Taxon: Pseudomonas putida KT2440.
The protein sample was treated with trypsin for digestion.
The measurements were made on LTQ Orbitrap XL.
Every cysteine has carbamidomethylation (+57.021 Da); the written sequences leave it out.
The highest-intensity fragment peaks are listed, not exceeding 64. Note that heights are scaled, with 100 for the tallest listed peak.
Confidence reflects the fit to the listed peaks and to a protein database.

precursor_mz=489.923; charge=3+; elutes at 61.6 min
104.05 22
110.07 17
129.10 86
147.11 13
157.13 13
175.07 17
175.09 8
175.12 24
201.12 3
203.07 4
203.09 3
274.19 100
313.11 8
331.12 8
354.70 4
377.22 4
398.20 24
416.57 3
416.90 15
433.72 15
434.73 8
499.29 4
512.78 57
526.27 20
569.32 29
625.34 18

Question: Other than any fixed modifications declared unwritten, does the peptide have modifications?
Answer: No, none to report.

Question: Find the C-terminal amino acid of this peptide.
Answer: Arginine, written R.

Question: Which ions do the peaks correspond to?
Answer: y1 +R = 175.12, y2 +V = 274.19, y4 +HD = 526.27, y5 +V = 625.34, y6++ +K = 377.22, y7++ +D = 434.73, y9++ +GV = 512.78, y10++ +L = 569.32, b2 +DS = 203.07, b3 +Q = 331.12, b3-H2O = 313.11, a2 = 175.07, H immonium = 110.07

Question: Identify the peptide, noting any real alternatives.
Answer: DSQLGVDKVHDVR [confident]

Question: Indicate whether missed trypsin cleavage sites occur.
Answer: Cleavage was missed after K8, for a total of 1.

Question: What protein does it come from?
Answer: ATPase, AAA family (PP_4573, Q88E93), residues 80 to 92.

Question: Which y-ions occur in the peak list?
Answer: y1, y2, y4, y5, y6, y7, y9 and y10.